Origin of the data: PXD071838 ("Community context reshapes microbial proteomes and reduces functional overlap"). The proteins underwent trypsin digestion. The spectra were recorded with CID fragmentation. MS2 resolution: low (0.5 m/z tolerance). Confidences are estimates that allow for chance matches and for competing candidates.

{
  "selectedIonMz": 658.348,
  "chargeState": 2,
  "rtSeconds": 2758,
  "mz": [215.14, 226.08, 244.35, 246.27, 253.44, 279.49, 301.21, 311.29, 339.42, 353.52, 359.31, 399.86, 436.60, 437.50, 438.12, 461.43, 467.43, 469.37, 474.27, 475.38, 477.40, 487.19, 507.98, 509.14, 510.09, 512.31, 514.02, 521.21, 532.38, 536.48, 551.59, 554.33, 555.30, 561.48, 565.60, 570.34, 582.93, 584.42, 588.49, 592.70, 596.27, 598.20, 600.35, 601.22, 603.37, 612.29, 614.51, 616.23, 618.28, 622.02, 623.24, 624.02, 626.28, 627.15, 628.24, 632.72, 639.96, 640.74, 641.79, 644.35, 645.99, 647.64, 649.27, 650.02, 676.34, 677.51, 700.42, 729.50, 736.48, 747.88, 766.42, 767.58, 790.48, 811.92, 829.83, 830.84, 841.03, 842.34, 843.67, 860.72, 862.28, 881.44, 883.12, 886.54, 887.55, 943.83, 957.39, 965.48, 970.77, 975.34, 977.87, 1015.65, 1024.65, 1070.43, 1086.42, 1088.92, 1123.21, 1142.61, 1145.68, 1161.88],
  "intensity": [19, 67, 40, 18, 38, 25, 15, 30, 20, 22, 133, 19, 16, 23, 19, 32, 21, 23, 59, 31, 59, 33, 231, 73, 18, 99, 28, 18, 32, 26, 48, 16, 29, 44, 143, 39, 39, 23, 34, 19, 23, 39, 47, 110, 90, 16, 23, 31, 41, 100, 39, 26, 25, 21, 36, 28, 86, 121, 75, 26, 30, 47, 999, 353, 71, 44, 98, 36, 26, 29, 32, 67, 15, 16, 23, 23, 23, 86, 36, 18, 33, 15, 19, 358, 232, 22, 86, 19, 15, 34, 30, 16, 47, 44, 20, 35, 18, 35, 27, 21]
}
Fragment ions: y3 at 359.31, y4 at 474.27, y6 at 700.42, y8 at 886.54, y9^2+ at 507.98, y10^2+ at 565.60, y11^2+ at 601.22, b5 at 487.19, b6 at 616.23, b8 at 842.34, b9 at 957.39, b10 at 1070.43, y5-NH3 at 570.34, b6-H2O at 598.20, p-H2O^2+ at 649.27, y8 isotope at 887.55
Best hit: DADKGEIIDIAR
ID confidence: confident
Chemical formula: C55H94N16O21
Theoretical neutral mass: 1314.6779 Da
Share of listed intensity explained: 46%
Bond coverage: 9 of 11
Organism: Butyrivibrio fibrisolvens